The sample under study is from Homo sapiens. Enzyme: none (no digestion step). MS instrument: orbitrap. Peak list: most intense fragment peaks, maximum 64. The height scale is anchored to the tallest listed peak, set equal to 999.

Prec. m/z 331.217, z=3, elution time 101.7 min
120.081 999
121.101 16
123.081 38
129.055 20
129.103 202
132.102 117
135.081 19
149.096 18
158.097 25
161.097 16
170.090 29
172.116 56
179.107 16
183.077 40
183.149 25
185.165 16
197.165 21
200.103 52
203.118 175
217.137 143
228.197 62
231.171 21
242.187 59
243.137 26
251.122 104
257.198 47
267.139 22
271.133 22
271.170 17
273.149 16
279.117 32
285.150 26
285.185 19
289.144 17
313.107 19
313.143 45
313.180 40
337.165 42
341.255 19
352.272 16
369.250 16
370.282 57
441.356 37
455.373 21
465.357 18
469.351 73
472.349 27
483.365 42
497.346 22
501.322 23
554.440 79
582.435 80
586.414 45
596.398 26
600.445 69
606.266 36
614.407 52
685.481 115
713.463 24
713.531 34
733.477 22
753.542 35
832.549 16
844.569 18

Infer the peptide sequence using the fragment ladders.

The neutral mass of the precursor (m/z 331.217, 3+) is 990.629 Da.

From the C-terminus, the y series, with water plus one proton (19.018) as its origin:
y1 132.102: +113.084 = L/I
y2 231.171: +99.069 = V
y4 472.349: +241.178 = a mass that would fit K + L/I
y5 600.445: +128.096 = K
y6 713.531: +113.086 = L/I
y7 844.569: +131.038 = M
How far from the last y ion to MH+? 147.07 = F

Combined: FMLK[241.178]VL. These steps give only the mass of each gap. I and L are not distinguished.

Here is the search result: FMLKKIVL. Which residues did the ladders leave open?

241.178: KI, 241.179 by calculation
Whole peptide: calculated 990.630 Da, measured 990.629.

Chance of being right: 0.90
Alternative assignments: KLKLVLFM (confidence 0.05)
Marked peaks, taking the likeliest candidate:
immonium F: 120.081
y1: 132.102
y2: 231.171
a2: 251.122
b2: 279.117
internal KIV: 341.255
internal LKK: 370.282
internal KKIV: 469.351
y4: 472.349
internal LKKI: 483.365
internal MLKK: 501.322
y5: 600.445
y6: 713.531
y7: 844.569